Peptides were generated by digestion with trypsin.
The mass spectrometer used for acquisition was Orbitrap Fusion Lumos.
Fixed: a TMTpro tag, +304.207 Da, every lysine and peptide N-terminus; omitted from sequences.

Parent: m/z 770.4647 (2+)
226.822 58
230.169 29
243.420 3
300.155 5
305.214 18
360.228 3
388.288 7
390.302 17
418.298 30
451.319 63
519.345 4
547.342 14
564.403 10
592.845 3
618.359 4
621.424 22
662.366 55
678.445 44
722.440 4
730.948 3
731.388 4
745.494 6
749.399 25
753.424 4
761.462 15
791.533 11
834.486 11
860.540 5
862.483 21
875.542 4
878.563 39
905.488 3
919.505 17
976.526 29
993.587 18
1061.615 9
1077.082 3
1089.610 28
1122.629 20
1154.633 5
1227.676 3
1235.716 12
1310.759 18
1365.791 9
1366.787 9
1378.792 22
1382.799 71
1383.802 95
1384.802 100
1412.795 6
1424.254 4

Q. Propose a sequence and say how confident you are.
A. LEN(deam)SLGGIK (confident, 99%)

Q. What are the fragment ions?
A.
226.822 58 unassigned
230.169 29 unassigned
243.420 3 unassigned
300.155 5 unassigned
305.214 18 tag ion
360.228 3 unassigned
388.288 7 unassigned
390.302 17 a1
418.298 30 b1
451.319 63 y1
519.345 4 a2
547.342 14 b2
564.403 10 y2
592.845 3 unassigned
618.359 4 unassigned
621.424 22 y3
662.366 55 b3
678.445 44 y4
722.440 4 unassigned
730.948 3 unassigned
731.388 4 b4-18
745.494 6 unassigned
749.399 25 b4
753.424 4 unassigned
761.462 15 precursor-18^2
791.533 11 y5
834.486 11 a5
860.540 5 unassigned
862.483 21 b5
875.542 4 unassigned
878.563 39 y6
905.488 3 unassigned
919.505 17 b6
976.526 29 b7
993.587 18 y7
1061.615 9 a8
1077.082 3 unassigned
1089.610 28 b8
1122.629 20 y8
1154.633 5 unassigned
1227.676 3 unassigned
1235.716 12 unassigned
1310.759 18 unassigned
1365.791 9 unassigned
1366.787 9 unassigned
1378.792 22 unassigned
1382.799 71 unassigned
1383.802 95 unassigned
1384.802 100 unassigned
1412.795 6 unassigned
1424.254 4 unassigned

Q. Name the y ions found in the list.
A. y1, y2, y3, y4, y5, y6, y7 and y8.

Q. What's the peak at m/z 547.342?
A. m/z 547.342 = b2; the first 2 residues (LE), charge 1+.